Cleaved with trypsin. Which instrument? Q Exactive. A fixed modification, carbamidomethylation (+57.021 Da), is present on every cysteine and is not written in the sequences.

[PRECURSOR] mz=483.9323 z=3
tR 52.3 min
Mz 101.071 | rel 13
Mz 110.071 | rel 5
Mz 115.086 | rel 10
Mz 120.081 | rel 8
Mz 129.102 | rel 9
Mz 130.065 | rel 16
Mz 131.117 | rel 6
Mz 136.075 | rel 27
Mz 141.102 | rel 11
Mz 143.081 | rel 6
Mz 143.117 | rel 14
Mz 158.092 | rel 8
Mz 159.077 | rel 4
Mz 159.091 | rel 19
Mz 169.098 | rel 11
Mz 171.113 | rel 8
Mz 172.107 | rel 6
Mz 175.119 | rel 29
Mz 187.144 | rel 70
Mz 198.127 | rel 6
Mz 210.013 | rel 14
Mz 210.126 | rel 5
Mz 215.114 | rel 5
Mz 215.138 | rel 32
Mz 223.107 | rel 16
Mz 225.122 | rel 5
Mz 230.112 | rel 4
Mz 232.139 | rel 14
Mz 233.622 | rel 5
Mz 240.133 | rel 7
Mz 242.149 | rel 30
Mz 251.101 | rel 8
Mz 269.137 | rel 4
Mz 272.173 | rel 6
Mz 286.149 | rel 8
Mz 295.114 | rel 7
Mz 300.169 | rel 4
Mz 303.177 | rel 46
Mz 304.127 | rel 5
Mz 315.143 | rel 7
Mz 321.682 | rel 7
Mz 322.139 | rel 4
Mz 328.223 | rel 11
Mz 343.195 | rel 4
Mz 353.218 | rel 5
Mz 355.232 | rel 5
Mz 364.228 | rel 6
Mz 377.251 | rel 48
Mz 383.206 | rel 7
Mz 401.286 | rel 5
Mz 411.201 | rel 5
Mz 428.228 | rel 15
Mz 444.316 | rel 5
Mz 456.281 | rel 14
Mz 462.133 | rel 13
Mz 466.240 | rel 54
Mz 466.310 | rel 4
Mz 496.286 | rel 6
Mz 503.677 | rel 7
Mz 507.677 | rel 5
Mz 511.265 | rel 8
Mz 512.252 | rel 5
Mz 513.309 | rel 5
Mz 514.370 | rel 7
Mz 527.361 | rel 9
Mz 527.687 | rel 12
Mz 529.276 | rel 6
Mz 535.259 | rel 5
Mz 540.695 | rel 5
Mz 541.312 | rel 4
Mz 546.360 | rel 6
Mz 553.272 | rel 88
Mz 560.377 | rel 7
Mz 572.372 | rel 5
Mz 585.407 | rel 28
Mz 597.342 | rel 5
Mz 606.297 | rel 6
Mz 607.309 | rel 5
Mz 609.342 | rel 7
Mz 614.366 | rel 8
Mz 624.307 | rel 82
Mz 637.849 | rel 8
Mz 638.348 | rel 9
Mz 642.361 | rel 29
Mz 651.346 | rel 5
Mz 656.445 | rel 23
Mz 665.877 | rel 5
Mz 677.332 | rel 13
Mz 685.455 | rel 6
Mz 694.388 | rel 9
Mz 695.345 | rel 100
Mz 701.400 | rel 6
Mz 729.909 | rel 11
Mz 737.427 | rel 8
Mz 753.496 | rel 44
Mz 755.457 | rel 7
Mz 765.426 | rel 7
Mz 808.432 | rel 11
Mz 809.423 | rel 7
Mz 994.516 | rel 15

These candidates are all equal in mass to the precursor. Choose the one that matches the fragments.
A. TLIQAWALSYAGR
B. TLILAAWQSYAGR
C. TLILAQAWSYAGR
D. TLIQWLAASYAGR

D, peptide TLIQWLAASYAGR.

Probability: 0.99
Labelled peaks: 695.345 = y7 | 553.272 = y5 | 624.307 = y6 | 187.144 = a2 | 466.240 = y4 | 303.177 = y3 | 215.138 = b2 | 242.149 = int. IQ | 642.361 = b5 | 175.119 = y1 | 136.075 = Imm-Y | 159.091 = Imm-W | 223.107 = int. SY-CO | 428.228 = int. IQW | 994.516 = y9 | 456.281 = b4 | 232.139 = y2 | 677.332 = y7-H2O | 101.071 = Imm-Q | 808.432 = y8 | 328.223 = b3 | 115.086 = int. AA-CO | 614.366 = a5 | 737.427 = b6-H2O | 251.101 = int. SY | 158.092 = y1-NH3 | 286.149 = y3-NH3 | 315.143 = int. QW | 143.081 = int. AA | 272.173 = int. WL-CO | 606.297 = y6-H2O | 215.114 = y2-NH3 | 233.622 = y4²⁺ | 304.127 = int. ASY-H2O | 355.232 = int. LIQ | 535.259 = y5-H2O | 343.195 = int. LAAS | 322.139 = int. ASY | 300.169 = int. WL | 230.112 = int. AAS | 159.077 = int. AS | 541.312 = int. LIQW